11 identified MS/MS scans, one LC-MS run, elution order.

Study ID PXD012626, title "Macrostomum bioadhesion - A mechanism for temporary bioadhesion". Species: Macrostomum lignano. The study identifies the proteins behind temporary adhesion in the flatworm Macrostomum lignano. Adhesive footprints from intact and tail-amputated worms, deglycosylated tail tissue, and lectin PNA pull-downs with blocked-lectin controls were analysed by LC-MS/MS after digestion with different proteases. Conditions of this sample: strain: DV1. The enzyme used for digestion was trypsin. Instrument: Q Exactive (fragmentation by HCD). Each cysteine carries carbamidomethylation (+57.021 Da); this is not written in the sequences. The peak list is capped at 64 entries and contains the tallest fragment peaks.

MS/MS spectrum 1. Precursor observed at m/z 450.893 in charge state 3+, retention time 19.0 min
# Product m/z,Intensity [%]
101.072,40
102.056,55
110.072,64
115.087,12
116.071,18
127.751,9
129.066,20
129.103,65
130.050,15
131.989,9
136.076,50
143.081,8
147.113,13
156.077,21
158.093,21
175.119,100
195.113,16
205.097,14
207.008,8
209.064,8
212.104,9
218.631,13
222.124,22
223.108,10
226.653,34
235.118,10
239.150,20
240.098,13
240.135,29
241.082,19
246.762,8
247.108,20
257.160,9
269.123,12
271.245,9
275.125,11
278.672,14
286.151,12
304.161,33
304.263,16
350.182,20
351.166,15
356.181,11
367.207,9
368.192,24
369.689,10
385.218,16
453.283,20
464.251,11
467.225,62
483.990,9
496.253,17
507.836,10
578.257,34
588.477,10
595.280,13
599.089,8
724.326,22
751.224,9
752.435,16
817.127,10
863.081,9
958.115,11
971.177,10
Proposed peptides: {"QKQIEEQYER": 0.99}
Bond coverage: 7 of 9
Order taken from the database: Q1-K2, I4-E5
Peak annotations: y1 = 175.119; y2 = 304.161; y3 = 467.225; y4 = 595.280; y5 = 724.326; b2 = 257.160; b3 = 385.218; y1-NH3 = 158.093; y2-H2O = 286.151; y4-NH3 = 578.257; b2-H2O = 239.150; b2-NH3 = 240.135; b3-H2O = 367.207; b3-NH3 = 368.192; b6-H2O++ = 369.689; a1 = 101.072; imm. E = 102.056; imm. Y = 136.076

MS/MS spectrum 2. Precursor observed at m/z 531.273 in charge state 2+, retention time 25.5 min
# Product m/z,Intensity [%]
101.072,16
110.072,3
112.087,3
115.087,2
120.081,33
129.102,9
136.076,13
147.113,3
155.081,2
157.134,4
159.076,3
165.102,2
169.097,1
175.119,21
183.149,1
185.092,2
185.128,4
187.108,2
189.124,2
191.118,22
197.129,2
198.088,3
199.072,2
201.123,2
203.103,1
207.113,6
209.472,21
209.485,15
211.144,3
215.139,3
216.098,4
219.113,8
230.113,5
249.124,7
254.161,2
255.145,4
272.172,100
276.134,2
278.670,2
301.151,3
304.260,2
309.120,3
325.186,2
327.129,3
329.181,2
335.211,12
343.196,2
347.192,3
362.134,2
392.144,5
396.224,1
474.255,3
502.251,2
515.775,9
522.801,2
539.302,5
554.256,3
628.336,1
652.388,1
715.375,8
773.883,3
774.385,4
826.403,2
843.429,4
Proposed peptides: {"AFQSQIDPR": 0.98}
Bond coverage: 5 of 8
Order taken from the database: A1-F2, Q5-D7
Peak annotations: y1 = 175.119; y2 = 272.172; y5 = 628.336; y6 = 715.375; y7 = 843.429; b2 = 219.113; y2-H2O = 254.161; y2-NH3 = 255.145; y7-NH3 = 826.403; a2 = 191.118; int QS-H2O = 198.088; int QS = 216.098; int FQ = 276.134; int SQI = 329.181; imm. Q = 101.072; imm. R-NH3 = 112.087; imm. F = 120.081

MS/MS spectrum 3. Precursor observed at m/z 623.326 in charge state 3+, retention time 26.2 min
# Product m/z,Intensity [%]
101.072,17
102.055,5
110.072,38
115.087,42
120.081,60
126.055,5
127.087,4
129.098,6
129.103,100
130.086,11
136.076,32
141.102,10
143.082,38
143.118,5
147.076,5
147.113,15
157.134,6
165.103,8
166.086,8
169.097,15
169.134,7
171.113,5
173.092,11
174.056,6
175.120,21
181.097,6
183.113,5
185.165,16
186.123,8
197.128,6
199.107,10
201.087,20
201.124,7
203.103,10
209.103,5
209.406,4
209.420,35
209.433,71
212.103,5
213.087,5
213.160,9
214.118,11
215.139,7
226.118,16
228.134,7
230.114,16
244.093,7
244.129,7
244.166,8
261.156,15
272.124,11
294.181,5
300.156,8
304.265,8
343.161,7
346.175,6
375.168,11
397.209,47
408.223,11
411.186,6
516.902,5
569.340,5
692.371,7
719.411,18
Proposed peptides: {"AAAEAAHGDLNKPTIFNK": 0.90}
Bond coverage: 8 of 17
Order taken from the database: H7-K12, P13-I15
Peak annotations: y1 = 147.113; y2 = 261.156; y3 = 408.223; y6 = 719.411; y12++ = 692.371; b2 = 143.082; b3 = 214.118; b4 = 343.161; y1-H2O = 129.103; y1-NH3 = 130.086; y2-NH3 = 244.129; a2 = 115.087; a3 = 186.123; int AAE = 272.124; imm. E = 102.055; imm. H = 110.072; imm. F = 120.081

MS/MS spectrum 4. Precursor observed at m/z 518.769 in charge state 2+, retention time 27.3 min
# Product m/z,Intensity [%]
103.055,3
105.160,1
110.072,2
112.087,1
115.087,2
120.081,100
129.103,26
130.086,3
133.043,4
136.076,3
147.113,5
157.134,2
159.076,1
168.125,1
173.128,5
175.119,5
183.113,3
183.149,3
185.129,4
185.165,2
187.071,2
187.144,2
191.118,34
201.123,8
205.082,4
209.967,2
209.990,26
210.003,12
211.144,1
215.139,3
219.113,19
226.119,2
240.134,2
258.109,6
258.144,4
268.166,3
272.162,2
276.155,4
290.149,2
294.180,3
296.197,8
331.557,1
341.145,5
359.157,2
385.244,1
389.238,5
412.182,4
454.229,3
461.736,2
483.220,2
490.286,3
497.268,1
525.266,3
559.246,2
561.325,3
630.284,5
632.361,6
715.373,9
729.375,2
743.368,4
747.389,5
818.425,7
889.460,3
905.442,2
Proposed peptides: {"FAADAATLEK": 0.99}
Bond coverage: 9 of 9
Order taken from the database: none
Peak annotations: y1 = 147.113; y2 = 276.155; y3 = 389.238; y4 = 490.286; y5 = 561.325; y6 = 632.361; y7 = 747.389; y8 = 818.425; y9 = 889.460; b2 = 219.113; b3 = 290.149; y1-H2O = 129.103; y1-NH3 = 130.086; y2-H2O = 258.144; y5-H2O++ = 272.162; y7-H2O = 729.375; b7-H2O = 630.284; b8-H2O = 743.368; a2 = 191.118; int AD-CO = 159.076; int AD = 187.071; int TL-CO = 187.144; int TL = 215.139; int AAD = 258.109; int DAAT = 359.157; imm. F = 120.081

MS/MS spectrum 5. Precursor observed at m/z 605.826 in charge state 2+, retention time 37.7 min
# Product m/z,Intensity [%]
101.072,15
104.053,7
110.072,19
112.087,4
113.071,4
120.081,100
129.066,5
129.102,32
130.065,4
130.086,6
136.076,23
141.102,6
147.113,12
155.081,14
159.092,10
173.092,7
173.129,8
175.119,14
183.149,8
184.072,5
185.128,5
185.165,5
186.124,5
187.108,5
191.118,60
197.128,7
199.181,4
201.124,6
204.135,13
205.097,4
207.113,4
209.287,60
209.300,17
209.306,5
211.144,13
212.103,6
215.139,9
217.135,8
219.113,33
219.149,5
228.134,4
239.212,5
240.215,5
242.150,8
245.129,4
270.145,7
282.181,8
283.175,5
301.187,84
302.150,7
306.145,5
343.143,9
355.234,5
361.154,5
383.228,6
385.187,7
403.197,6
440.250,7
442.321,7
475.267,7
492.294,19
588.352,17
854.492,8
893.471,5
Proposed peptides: {"AFVSTTFGVPGK": 0.90}
Bond coverage: 5 of 11
Order taken from the database: A1-F2, S4-V9
Peak annotations: y1 = 147.113; y2 = 204.135; y3 = 301.187; y9 = 893.471; b2 = 219.113; y1-H2O = 129.102; y1-NH3 = 130.086; y2-H2O = 186.124; y2-NH3 = 187.108; y3-H2O = 283.175; y4-NH3 = 383.228; y5-NH3 = 440.250; a2 = 191.118; int TFG = 306.145; imm. F = 120.081

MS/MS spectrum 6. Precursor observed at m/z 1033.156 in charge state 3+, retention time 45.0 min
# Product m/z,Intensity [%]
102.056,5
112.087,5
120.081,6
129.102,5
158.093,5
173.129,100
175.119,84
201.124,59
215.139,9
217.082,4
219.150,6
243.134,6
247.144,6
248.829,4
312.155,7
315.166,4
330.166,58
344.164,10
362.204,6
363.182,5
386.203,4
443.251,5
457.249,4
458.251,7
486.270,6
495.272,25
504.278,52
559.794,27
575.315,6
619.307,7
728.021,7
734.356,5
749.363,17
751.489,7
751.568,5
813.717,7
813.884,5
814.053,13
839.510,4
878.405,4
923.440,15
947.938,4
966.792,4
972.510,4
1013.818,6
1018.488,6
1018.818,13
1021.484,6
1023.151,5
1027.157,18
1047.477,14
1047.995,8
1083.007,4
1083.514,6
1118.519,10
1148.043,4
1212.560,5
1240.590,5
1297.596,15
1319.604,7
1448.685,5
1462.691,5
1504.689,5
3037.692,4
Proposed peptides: {"SLEISEQEAAQREESYEETIRDLSER": 0.90}
Bond coverage: 11 of 25
Order taken from the database: S1-L2, S5-R12, S15-E17, T19-R21, L23-E25
Peak annotations: y1 = 175.119; y4 = 504.278; y5 = 619.307; y8++ = 495.272; y9++ = 559.794; y12++ = 749.363; y13++ = 813.884; y14++ = 878.405; y23+++ = 923.440; b2 = 201.124; b3 = 330.166; b4 = 443.251; b22++ = 1297.596; y1-NH3 = 158.093; y4-H2O = 486.270; y8-NH3 = 972.510; y15-NH3++ = 947.938; y18-NH3++ = 1083.007; y22-NH3++ = 1319.604; b3-H2O = 312.155; a2 = 173.129; p-H2O+++ = 1027.157; int TI = 215.139; int SE = 217.082; int LE = 243.134; imm. E = 102.056; imm. R-NH3 = 112.087; y18-NH3++ 13C = 1083.514

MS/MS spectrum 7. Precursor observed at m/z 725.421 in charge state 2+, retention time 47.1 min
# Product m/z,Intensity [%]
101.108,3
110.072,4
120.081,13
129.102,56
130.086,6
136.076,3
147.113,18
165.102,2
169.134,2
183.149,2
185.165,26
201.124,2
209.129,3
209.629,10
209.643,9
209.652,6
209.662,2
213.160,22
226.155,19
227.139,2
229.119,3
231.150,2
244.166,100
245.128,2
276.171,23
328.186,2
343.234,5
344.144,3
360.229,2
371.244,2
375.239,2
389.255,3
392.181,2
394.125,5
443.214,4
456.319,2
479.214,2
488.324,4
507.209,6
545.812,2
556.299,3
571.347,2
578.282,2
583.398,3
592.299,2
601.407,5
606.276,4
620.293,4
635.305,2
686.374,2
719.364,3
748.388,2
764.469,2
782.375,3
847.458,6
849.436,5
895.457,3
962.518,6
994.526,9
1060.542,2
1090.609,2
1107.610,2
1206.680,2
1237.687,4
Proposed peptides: {"IVFKLYDDLVPK": 0.99}
Bond coverage: 10 of 11
Order taken from the database: I1-V2
Peak annotations: y1 = 147.113; y2 = 244.166; y3 = 343.234; y4 = 456.319; y5 = 571.347; y6 = 686.374; y7 = 849.436; y8 = 962.518; y9 = 1090.609; y9++ = 545.812; y10 = 1237.687; b2 = 213.160; b3 = 360.229; b4 = 488.324; b5 = 601.407; b6 = 764.469; b8 = 994.526; b9 = 1107.610; b10 = 1206.680; y1-H2O = 129.102; y1-NH3 = 130.086; y2-H2O = 226.155; y2-NH3 = 227.139; b5-H2O = 583.398; a2 = 185.165; int DL-CO = 201.124; int DL = 229.119; int FK = 276.171; int DLV = 328.186; int DDL = 344.144; int VFK = 375.239; int FKL = 389.255; int LYD = 392.181; int YDD = 394.125; int DDLV = 443.214; int LYDD = 507.209; imm. K = 101.108; imm. F = 120.081; imm. Y = 136.076

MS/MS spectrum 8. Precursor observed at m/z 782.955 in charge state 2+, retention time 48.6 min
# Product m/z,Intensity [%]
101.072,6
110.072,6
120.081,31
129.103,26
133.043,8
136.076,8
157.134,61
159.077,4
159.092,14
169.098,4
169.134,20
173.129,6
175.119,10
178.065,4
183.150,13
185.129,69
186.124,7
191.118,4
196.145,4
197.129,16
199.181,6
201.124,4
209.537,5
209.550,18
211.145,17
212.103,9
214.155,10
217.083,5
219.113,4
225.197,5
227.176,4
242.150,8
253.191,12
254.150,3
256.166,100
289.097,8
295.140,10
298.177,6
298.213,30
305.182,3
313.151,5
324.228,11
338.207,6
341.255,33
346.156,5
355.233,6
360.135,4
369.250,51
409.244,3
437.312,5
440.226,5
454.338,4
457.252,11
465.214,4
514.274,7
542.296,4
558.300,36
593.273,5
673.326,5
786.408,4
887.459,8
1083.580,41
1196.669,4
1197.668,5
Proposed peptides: {"ALAILPVTLDTPANR": 0.99}
Bond coverage: 10 of 14
Order taken from the database: A1-L2, P6-V7, P12-N14
Peak annotations: y1 = 175.119; y4 = 457.252; y5 = 558.300; y6 = 673.326; y7 = 786.408; y8 = 887.459; y10 = 1083.580; y10++ = 542.296; y11 = 1196.669; b2 = 185.129; b3 = 256.166; b4 = 369.250; y4-NH3 = 440.226; a2 = 157.134; a4 = 341.255; int PA = 169.098; int PV-CO = 169.134; int VT-CO = 173.129; int LP-CO = 183.150; int PV = 197.129; int IL-CO = 199.181; int VT = 201.124; int LP = 211.145; int DT = 217.083; int IL = 227.176; int PVT = 298.177; int LAI = 298.213; int ILP = 324.228; y11 13C = 1197.668

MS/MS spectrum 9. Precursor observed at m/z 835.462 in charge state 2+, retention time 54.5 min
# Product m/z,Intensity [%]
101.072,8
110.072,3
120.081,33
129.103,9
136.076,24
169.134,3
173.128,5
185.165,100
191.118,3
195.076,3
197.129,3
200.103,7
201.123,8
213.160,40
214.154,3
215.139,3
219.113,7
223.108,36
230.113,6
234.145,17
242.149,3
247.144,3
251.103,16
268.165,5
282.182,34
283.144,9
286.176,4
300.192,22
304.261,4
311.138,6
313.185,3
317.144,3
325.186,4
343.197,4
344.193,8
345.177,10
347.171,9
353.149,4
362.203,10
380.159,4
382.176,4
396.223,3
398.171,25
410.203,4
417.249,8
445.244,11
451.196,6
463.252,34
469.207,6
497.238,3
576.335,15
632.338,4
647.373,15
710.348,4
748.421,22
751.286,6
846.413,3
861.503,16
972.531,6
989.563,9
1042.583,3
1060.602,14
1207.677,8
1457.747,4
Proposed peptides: {"VISYFAQLTALTQSK": 0.99}
Bond coverage: 12 of 14
Order taken from the database: V1-I2, S14-K15
Peak annotations: y2 = 234.145; y3 = 362.203; y5 = 576.335; y6 = 647.373; y7 = 748.421; y8 = 861.503; y9 = 989.563; y10 = 1060.602; b2 = 213.160; b3 = 300.192; b4 = 463.252; b11 = 1207.677; y1-H2O = 129.103; y3-H2O = 344.193; y3-NH3 = 345.177; y9-NH3 = 972.531; y10-H2O = 1042.583; b3-H2O = 282.182; b4-H2O = 445.244; a2 = 185.165; int IS-CO = 173.128; int FA-CO = 191.118; int LT-H2O = 197.129; int AQ = 200.103; int IS = 201.123; int QL-CO = 214.154; int LT = 215.139; int FA = 219.113; int SY-CO = 223.108; int TQ = 230.113; int QL = 242.149; int SY = 251.103; int LTA-H2O = 268.165; int YF-CO = 283.144; int LTA = 286.176; int YF = 311.138; int AQL = 313.185; int TQS = 317.144; int QLT-H2O = 325.186; int QLT = 343.197; int FAQ = 347.171; int SYF-H2O = 380.159; int YFA = 382.176; int SYF = 398.171; int SYFA = 469.207; imm. Q = 101.072; imm. F = 120.081; imm. Y = 136.076

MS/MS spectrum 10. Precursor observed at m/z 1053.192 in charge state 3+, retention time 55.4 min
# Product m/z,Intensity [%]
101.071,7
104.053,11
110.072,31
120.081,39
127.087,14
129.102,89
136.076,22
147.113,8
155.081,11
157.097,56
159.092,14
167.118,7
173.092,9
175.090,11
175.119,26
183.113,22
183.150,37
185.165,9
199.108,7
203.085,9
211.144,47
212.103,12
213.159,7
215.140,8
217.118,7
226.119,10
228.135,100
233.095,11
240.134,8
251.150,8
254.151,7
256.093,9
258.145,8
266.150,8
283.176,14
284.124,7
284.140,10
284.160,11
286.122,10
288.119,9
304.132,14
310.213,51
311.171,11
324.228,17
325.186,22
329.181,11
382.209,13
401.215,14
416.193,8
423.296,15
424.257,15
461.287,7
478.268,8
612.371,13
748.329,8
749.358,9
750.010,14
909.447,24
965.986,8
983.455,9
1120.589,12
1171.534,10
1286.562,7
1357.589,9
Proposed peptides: {"GVAMTADSANPLVLPILHADSTAYSFNPER": 0.90}
Bond coverage: 11 of 29
Order taken from the database: G1-V2, M4-N10, P11-V13, P15-A19, S21-T22, A23-Y24, S25-N27, P28-E29
Peak annotations: y1 = 175.119; y3 = 401.215; y6 = 749.358; y8 = 983.455; y10 = 1171.534; y11 = 1286.562; y16++ = 909.447; y17++ = 965.986; y20++ = 1120.589; b2 = 157.097; b3 = 228.135; a2 = 129.102; int TA-H2O = 155.081; int TA = 173.092; int AM-CO = 175.090; int PL-CO = 183.150; int LV-CO = 185.165; int AM = 203.085; int PL = 211.144; int NP = 212.103; int LV = 213.159; int MT = 233.095; int LH = 251.150; int AMT-H2O = 286.122; int TAD = 288.119; int AMT = 304.132; int PLV = 310.213; int LPI = 324.228; int NPL = 325.186; int PLVL = 423.296; int NPLV = 424.257; int PILH = 461.287; imm. M = 104.053; imm. H = 110.072; imm. F = 120.081; imm. Y = 136.076

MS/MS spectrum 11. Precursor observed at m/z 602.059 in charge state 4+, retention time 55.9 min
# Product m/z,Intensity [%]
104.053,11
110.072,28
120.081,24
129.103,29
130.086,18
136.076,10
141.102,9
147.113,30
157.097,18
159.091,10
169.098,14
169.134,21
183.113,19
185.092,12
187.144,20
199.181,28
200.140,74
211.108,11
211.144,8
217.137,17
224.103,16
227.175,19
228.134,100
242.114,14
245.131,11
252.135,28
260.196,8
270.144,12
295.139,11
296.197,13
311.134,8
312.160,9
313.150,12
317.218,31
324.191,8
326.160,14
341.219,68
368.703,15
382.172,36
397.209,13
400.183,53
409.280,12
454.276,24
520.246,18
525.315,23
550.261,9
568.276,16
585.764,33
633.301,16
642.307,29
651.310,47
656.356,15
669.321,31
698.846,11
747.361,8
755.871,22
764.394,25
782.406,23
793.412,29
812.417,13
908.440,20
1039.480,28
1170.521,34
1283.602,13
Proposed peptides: {"SPGSAPATIINLLMMDHMAHGLK": 0.95}
Bond coverage: 19 of 22
Order taken from the database: S1-P2, S4-A5, P6-A7
Peak annotations: y1 = 147.113; y2 = 260.196; y3 = 317.218; y4 = 454.276; y5 = 525.315; y6 = 656.356; y7 = 793.412; y7++ = 397.209; y8 = 908.440; y9 = 1039.480; y9++ = 520.246; y10 = 1170.521; y10++ = 585.764; y11 = 1283.602; y11++ = 642.307; y12++ = 698.846; y13++ = 755.871; y14++ = 812.417; b2 = 185.092; b3 = 242.114; b5 = 400.183; b7 = 568.276; b8 = 669.321; b9 = 782.406; y1-H2O = 129.103; y1-NH3 = 130.086; y11-H2O++ = 633.301; y13-NH3++ = 747.361; b3-H2O = 224.103; b4-H2O = 311.134; b5-H2O = 382.172; b7-H2O = 550.261; b8-H2O = 651.310; b9-H2O = 764.394; a2 = 157.097; int AP-CO = 141.102; int AP = 169.098; int II-CO = 199.181; int IN-CO = 200.140; int LM-CO = 217.137; int II = 227.175; int IN = 228.134; int LM = 245.131; int PAT-H2O = 252.135; int PAT = 270.144; int PGSA = 313.150; int IIN = 341.219; imm. M = 104.053; imm. H = 110.072